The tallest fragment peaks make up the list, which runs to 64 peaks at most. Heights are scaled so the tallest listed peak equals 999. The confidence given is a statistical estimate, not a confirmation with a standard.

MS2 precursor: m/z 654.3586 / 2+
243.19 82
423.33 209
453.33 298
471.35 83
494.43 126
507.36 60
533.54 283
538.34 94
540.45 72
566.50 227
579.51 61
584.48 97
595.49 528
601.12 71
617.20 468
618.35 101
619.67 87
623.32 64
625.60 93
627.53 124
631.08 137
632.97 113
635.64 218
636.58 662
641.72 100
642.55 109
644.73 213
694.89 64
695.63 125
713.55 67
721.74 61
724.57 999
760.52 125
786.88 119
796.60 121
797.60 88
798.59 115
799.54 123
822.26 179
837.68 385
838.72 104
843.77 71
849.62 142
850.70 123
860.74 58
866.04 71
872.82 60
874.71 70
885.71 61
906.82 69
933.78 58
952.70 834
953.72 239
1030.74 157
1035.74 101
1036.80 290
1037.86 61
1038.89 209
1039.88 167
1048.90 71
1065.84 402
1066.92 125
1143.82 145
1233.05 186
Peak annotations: 423.33 y3; 494.43 y4; 595.49 y5; 724.57 y6; 837.68 y7; 952.70 y8; 1065.84 y9; 533.54 y9(2+); 243.19 b2; 471.35 b4; 584.48 b5; 713.55 b6; 885.71 b8; 453.33 b4-18; 566.50 b5-18; 796.60 b7-18; 1030.74 b9-18; 1143.82 b10-18; 838.72 y7 isotope; 953.72 y8 isotope; 1066.92 y9 isotope
Possible identities: {"ELIDLETAYLK": "99%"}
Chemical formula: C60H98N12O20 | Calculated mass: 1306.7020 Da | Backbone bonds with an ion: 7 of 10 | Source protein: ribonucleoside-diphosphate reductase (nrdF, A0AAE2EI34) | Precursor neutral mass: 1306.703 Da | Cleavage: one end was not made by the enzyme | Residues the ladder does not order: E1-L2, Y9-K11

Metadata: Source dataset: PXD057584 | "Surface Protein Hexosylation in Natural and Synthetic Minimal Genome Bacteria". The study covers Mycoplasmoides genitalium G37 and Mycoplasma mycoides subsp. capri str. GM12. Experimental condition: strain: JCVI-Syn3A; material: membrane-enriched cell fraction; genotype: synthetic minimal genome; medium: SP4 medium with 3 mg/mL maltose; time: stationary phase; extract: trypsin/Lys-C digest, C18 cleanup. Protein cleavage by trypsin. Acquisition instrument: LTQ Orbitrap Velos Pro. Fragment m/z values are accurate only to about 0.5.